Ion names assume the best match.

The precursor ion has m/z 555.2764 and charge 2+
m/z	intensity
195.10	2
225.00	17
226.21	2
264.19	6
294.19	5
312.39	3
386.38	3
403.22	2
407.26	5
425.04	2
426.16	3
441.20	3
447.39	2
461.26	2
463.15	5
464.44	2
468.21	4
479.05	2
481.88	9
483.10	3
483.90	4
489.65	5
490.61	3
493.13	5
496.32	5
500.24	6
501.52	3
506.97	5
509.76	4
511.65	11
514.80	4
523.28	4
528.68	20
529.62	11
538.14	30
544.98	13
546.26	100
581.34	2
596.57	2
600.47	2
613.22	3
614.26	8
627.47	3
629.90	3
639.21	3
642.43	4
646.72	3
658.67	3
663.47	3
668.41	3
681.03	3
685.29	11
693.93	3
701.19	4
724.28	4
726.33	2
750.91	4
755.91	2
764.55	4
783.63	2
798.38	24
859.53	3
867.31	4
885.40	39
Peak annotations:
500.24 → y4
614.26 → y5
685.29 → y6
798.38 → y7
885.40 → y8
511.65 → y9^2
225.00 → b2
496.32 → b5
724.28 → b7
407.26 → b4-H2O
546.26 → precursor-H2O^2
Best candidate: SHSLANNPNR (near certain)
Modified residues: none
Molecular formula: C44H72N18O16
Calculated monoisotopic mass: 1108.5374 Da
Matched intensity: 49%

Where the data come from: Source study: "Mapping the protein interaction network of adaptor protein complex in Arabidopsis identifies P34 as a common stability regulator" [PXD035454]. The sample was taken from Arabidopsis thaliana. Proteins were subjected to digestion with trypsin. Fragments were measured at unit resolution, so match them within 0.5 m/z.